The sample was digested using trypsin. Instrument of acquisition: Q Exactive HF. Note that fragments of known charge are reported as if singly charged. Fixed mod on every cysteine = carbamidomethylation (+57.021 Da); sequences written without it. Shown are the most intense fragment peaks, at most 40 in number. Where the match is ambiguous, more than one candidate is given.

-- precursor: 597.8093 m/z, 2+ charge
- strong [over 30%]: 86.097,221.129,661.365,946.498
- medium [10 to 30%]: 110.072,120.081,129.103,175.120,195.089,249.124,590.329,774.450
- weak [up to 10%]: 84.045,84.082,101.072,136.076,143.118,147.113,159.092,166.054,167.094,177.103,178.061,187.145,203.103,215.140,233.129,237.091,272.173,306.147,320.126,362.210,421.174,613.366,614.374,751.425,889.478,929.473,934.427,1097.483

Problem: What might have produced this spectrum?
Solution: TFGDIANTTVR
Estimated confidence: secure

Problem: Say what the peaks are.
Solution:
86.10	immonium L/I
120.08	immonium F
175.12	y1
203.10	int. TT
221.13	a2
249.12	b2
306.15	b3
320.13	int. FGD
421.17	b4
590.33	y5
661.37	y6
774.45	y7
889.48	y8
929.47	y9-NH3
946.50	y9